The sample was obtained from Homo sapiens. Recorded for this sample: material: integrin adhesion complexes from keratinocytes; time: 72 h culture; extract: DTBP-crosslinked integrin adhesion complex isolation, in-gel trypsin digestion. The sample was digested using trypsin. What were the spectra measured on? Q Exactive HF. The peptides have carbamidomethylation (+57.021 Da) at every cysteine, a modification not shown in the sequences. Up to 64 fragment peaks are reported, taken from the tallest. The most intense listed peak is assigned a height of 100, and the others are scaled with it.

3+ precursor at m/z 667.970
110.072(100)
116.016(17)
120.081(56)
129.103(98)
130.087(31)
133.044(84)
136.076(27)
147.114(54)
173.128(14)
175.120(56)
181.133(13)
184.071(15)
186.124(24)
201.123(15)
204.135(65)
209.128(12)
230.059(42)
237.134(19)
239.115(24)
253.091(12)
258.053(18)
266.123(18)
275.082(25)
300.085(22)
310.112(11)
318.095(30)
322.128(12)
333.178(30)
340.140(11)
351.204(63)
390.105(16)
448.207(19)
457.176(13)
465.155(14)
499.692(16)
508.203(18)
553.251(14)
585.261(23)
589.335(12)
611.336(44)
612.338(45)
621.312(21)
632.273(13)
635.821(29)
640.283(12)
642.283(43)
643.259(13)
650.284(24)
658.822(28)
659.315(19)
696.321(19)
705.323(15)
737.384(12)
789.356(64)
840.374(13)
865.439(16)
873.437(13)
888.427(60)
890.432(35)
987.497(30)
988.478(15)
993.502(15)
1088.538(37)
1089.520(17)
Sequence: CNDGKW[Oxidation]HTVVFGHDGEK
Reliability: uncertain
Competing matches: CNDGKWH[Oxidation]TVVFGHDGEK (outside chance)
The doubt is over which residue is modified.
Precursor neutral mass: 2000.888 Da
Fragment ions (best match): y1 +K = 147.114, y3 +GE = 333.178, y4 +D = 448.207, y5 +H = 585.261, y6 +G = 642.283, y7 +F = 789.356, y8 +V = 888.427, y9 +V = 987.497, y10 +T = 1088.538, b2 +CN = 275.082, b3 +D = 390.105, b8++ = 508.203, y1-H2O = 129.103, y1-NH3 = 130.087, y12-H2O++ = 705.323, b2-NH3 = 258.053, b8-NH3++ = 499.692, a1 = 133.044, internal TV-CO = 173.128, internal GK = 186.124, internal TV = 201.123, internal HT = 239.115, internal W[Oxidation]H = 340.140, imm(H) = 110.072, imm(F) = 120.081